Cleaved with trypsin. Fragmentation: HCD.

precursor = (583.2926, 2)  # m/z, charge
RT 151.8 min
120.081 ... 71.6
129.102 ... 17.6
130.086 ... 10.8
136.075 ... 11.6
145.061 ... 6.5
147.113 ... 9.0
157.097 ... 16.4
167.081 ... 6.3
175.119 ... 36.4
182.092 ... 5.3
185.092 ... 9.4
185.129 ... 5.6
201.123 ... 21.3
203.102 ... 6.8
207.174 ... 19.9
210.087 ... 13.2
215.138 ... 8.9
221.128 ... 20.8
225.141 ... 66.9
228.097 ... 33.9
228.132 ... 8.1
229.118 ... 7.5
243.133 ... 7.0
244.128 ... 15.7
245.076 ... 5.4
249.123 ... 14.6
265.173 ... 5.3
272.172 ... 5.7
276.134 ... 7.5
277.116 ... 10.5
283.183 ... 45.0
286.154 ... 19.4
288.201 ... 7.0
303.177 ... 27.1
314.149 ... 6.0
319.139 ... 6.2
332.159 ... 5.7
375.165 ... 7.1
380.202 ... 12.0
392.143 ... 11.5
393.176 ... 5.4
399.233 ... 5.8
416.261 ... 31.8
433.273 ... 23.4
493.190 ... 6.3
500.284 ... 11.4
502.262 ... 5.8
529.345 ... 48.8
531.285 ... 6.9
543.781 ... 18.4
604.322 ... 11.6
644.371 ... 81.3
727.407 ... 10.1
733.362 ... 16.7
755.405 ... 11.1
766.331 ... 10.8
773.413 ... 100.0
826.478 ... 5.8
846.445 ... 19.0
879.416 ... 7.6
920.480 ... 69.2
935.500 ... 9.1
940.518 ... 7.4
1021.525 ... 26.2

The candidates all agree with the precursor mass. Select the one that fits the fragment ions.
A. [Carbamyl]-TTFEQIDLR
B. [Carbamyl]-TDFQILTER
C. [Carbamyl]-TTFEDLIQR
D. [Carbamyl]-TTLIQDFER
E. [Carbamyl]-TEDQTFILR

Choice C, [Carbamyl]-TTFEDLIQR.

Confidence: 99%
Fragment matches: 120.081 = imm F; 145.061 = b(1); 175.119 = y(1); 201.123 = internal DL-CO; 221.128 = internal TF-CO; 228.097 = b(2)-H2O; 229.118 = internal DL; 245.076 = internal ED; 249.123 = internal TF; 265.173 = y(4)++; 277.116 = internal FE; 286.154 = y(2)-NH3; 303.177 = y(2); 375.165 = b(3)-H2O; 392.143 = internal FED; 393.176 = b(3); 399.233 = y(3)-NH3; 416.261 = y(3); 493.190 = internal TFED; 502.262 = y(8)-H2O++; 529.345 = y(4); 644.371 = y(5); 755.405 = y(6)-H2O; 773.413 = y(6); 920.480 = y(7); 1021.525 = y(8)